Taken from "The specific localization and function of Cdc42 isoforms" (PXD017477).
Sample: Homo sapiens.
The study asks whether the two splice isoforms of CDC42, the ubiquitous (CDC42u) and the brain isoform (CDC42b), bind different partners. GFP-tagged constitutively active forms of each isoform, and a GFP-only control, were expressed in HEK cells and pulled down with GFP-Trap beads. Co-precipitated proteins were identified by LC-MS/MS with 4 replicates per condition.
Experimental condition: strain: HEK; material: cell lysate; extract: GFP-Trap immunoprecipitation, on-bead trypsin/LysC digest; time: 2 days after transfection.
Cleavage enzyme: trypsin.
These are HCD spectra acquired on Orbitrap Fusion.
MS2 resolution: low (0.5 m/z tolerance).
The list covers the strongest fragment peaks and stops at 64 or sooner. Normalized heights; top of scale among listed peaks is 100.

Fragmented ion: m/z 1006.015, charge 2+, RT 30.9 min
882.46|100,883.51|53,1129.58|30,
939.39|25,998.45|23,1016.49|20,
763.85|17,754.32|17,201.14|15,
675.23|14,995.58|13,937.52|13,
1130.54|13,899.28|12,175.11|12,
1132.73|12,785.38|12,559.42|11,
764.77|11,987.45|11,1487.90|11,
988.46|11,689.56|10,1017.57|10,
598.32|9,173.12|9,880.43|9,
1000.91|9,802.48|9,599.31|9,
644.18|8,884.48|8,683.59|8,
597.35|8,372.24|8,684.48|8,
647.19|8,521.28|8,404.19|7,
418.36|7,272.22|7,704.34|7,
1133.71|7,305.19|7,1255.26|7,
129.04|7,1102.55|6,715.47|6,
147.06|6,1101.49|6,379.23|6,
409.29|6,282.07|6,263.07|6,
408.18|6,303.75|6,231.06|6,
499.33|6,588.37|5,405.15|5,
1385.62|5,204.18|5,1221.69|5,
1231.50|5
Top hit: TVVTEDFSHLPPEQQRK
Certainty: confident
Modifications: none | Explained intensity: 48% | Bond coverage: 7 of 16 | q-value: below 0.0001 | Source protein: Cdc42-interacting protein 4 (TRIP10, Q15642) | Species: Homo sapiens | Order not fixed by the main ion series: T1-V2, V3-S8, P12-E13, Q14-R16
Peaks accounted for:
882.46|100 [y7],883.51|53 [y7 iso1],1129.58|30 [b10],
939.39|25 [?],998.45|23 [b9-H2O],1016.49|20 [b9],
763.85|17 [?],754.32|17 [?],201.14|15 [b2],
675.23|14 [?],995.58|13 [y8],937.52|13 [?],
1130.54|13 [b10 iso1],899.28|12 [?],175.11|12 [?],
1132.73|12 [y9],785.38|12 [y6],559.42|11 [y4],
764.77|11 [?],987.45|11 [?],1487.90|11 [?],
988.46|11 [?],689.56|10 [?],1017.57|10 [b9 iso1],
598.32|9 [?],173.12|9 [a2],880.43|9 [?],
1000.91|9 [?],802.48|9 [?],599.31|9 [?],
644.18|8 [?],884.48|8 [?],683.59|8 [?],
597.35|8 [?],372.24|8 [?],684.48|8 [?],
647.19|8 [?],521.28|8 [?],404.19|7 [?],
418.36|7 [?],272.22|7 [a3],704.34|7 [?],
1133.71|7 [y9 iso1],305.19|7 [?],1255.26|7 [?],
129.04|7 [y1-H2O],1102.55|6 [?],715.47|6 [?],
147.06|6 [y1],1101.49|6 [a10],379.23|6 [?],
409.29|6 [?],282.07|6 [b3-H2O],263.07|6 [?],
408.18|6 [?],303.75|6 [?],231.06|6 [?],
499.33|6 [?],588.37|5 [?],405.15|5 [?],
1385.62|5 [?],204.18|5 [?],1221.69|5 [?],
1231.50|5 [?]